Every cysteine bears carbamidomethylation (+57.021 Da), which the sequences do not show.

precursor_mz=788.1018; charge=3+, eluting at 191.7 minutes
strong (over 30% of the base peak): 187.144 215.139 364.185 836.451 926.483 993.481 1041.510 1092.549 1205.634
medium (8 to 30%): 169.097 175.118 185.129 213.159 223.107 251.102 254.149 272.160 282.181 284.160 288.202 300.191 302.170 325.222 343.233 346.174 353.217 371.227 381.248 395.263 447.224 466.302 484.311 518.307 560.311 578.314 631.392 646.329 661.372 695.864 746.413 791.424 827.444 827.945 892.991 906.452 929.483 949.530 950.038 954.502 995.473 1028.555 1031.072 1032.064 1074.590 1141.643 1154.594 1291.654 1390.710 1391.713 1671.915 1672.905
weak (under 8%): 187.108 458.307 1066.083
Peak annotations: 175.118 = y1 +R, 661.372 = y5, 926.483 = y7 +HQ, 1041.510 = y8 +N(+0.98), 1154.594 = y9 +I, 1291.654 = y10 +H, 646.329 = y10^2+, 1390.710 = y11 +V, 695.864 = y11^2+, 1671.915 = y14 +PAI, 836.451 = y14^2+, 892.991 = y15^2+ +L, 949.530 = y16^2+ +L, 1031.072 = y17^2+ +Y, 1074.590 = y18^2+ +S, 215.139 = b2 +TL, 302.170 = b3 +S, 578.314 = b5 +YL, 827.444 = y14-18^2+, 827.945 = y14-17^2+, 1066.083 = y18-17^2+, 284.160 = b3-18, 447.224 = b4-18, 560.311 = b5-18, 187.144 = a2, 169.097 = int. PA, 185.129 = int. AI, 213.159 = int. IV, 223.107 = int. SY-28, 251.102 = int. SY, 282.181 = int. LPA, 346.174 = int. LSY-18, 364.185 = int. LSY, 381.248 = int. PAIV, 395.263 = int. LLPA, 518.307 = int. PAIVH, 631.392 = int. PAIVHI, 950.038 = y16^2+ isotope, 1391.713 = y11 isotope, 1672.905 = y14 isotope
Putative peptide: TLSYLLPAIVHIN(+0.98)HQPFLER, secure
Calculated mass: 2361.2845 Da
Precursor error: -0.4 ppm
Bond coverage: 12 of 19
Protein match: Probable ATP-dependent RNA helicase DDX5 (DDX5, P17844)
Species: Homo sapiens

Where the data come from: Organism(s): Homo sapiens. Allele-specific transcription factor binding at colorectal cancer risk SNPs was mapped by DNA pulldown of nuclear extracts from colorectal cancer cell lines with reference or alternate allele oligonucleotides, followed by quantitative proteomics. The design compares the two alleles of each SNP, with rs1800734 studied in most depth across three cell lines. Conditions of this sample: strain: LoVo. Proteins were proteolysed with trypsin. Ions fragmented via HCD.